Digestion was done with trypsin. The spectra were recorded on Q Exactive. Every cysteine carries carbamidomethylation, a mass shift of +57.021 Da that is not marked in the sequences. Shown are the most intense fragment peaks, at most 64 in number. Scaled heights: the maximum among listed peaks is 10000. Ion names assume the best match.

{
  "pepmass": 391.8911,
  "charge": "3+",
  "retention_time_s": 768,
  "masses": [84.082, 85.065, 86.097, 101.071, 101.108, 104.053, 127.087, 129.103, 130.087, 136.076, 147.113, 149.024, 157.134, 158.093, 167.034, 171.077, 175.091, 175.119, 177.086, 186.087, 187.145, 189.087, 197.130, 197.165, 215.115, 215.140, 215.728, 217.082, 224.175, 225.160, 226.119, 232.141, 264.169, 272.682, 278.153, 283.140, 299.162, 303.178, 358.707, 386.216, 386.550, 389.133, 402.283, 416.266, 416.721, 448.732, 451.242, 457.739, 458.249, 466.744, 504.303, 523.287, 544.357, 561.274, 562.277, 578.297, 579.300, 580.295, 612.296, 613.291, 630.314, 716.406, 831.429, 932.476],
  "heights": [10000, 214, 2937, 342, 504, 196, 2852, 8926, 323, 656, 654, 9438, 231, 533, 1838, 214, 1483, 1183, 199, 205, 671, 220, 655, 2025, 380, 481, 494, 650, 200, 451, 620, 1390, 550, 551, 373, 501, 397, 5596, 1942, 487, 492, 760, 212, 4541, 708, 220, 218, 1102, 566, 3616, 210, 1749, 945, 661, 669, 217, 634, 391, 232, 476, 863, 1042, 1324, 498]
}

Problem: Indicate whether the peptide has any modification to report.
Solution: No modification to report.

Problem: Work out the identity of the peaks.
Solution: imm(K-17) 84.08; imm(L/I) 86.10; a1 101.11; y1-17 158.09; y1 175.12; y2-17 215.12; b2-18 224.18; b2-17 225.16; y2 232.14; y5-17^2 264.17; y5^2 272.68; y3 303.18; y7^2 358.71; prec-17^3 386.22; prec-17^3 iso1 386.55; int TDGD 389.13; y4 416.27; y9-18^2 457.74; y9^2 466.74; y10^2 523.29; y5 544.36; b6-18 612.30; b6 630.31; y7 716.41; y8 831.43; y9 932.48

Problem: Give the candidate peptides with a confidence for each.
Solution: KITDGDKLAGR - 0.99

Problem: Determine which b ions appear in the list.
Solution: b6.